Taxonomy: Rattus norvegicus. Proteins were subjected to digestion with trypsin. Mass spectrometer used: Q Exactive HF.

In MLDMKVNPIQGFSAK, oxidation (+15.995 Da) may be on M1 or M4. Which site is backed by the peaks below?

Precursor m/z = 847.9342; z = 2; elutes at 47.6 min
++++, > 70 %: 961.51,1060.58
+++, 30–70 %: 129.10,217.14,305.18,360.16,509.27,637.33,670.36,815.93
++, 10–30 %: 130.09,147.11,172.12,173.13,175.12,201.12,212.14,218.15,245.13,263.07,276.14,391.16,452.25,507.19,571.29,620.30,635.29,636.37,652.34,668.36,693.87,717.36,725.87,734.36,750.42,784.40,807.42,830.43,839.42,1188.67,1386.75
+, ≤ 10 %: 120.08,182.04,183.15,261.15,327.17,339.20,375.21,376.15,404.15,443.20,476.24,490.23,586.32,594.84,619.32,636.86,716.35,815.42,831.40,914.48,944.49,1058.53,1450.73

It sits on M4: MLDM[Oxidation]KVNPIQGFSAK. Ion evidence (b2 at 245.13, b3 at 360.16 and y12++ at 668.36) fits M4, not M1.

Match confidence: 98%
Identified fragments:
mz,ion
120.08,imm(F)
129.10,y1-H2O
130.09,y1-NH3
147.11,y1
201.12,y2-NH3
217.14,a2
218.15,y2
245.13,b2
263.07,internal DM[Oxidation]
276.14,internal M[Oxidation]K
305.18,y3
339.20,internal PIQ
360.16,b3
375.21,internal M[Oxidation]KV
376.15,internal LDM[Oxidation]
391.16,internal DM[Oxidation]K
443.20,b4-CH4SO
452.25,y4
490.23,internal DM[Oxidation]KV
507.19,b4
509.27,y5
571.29,b5-CH4SO
586.32,y11-NH3++
594.84,y11++
619.32,y6-H2O
620.30,y6-NH3
635.29,b5
637.33,y6
668.36,y12++
670.36,b6-CH4SO
693.87,y13-CH4SO++
716.35,b6-H2O
717.36,y13-NH3++
725.87,y13++
734.36,b6
750.42,y7
784.40,b7-CH4SO
815.93,prec-CH4SO++
839.42,prec-NH3++
944.49,y9-NH3
961.51,y9
1058.53,b9
1060.58,y10
1188.67,y11
1450.73,y13